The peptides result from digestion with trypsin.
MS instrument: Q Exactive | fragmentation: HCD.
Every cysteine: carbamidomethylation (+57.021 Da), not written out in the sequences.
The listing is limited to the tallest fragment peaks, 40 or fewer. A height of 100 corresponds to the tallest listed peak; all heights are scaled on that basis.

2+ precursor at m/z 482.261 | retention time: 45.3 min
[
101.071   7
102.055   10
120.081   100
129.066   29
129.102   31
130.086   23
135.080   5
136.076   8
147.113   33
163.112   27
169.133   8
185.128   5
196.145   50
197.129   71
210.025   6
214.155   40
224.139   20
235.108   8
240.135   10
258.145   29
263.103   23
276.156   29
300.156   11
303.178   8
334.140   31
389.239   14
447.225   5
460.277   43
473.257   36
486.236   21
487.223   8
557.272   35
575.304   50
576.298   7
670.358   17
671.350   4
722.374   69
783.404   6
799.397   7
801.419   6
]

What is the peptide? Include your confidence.
QIFDALEK - 99%

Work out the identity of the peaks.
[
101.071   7 a1
102.055   10 E immonium
120.081   100 F immonium
129.066   29 n/a
129.102   31 y1-18
130.086   23 y1-17
135.080   5 n/a
136.076   8 n/a
147.113   33 y1
163.112   27 n/a
169.133   8 n/a
185.128   5 AL internal
196.145   50 n/a
197.129   71 n/a
210.025   6 n/a
214.155   40 a2
224.139   20 b2-18
235.108   8 FD-28 internal
240.135   10 n/a
258.145   29 y2-18
263.103   23 FD internal
276.156   29 y2
300.156   11 DAL internal
303.178   8 n/a
334.140   31 FDA internal
389.239   14 y3
447.225   5 IFDA internal
460.277   43 y4
473.257   36 parent-18^2+
486.236   21 b4-18
487.223   8 b4-17
557.272   35 b5-18
575.304   50 y5
576.298   7 n/a
670.358   17 b6-18
671.350   4 n/a
722.374   69 y6
783.404   6 n/a
799.397   7 b7-18
801.419   6 n/a
]

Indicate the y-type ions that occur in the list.
y1, y2, y3, y4, y5 and y6.

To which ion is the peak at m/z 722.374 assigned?
The peak at m/z 722.374 belongs to y6, i.e. the last 6 residues (FDALEK), charge 1+.

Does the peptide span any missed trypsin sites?
Zero missed sites.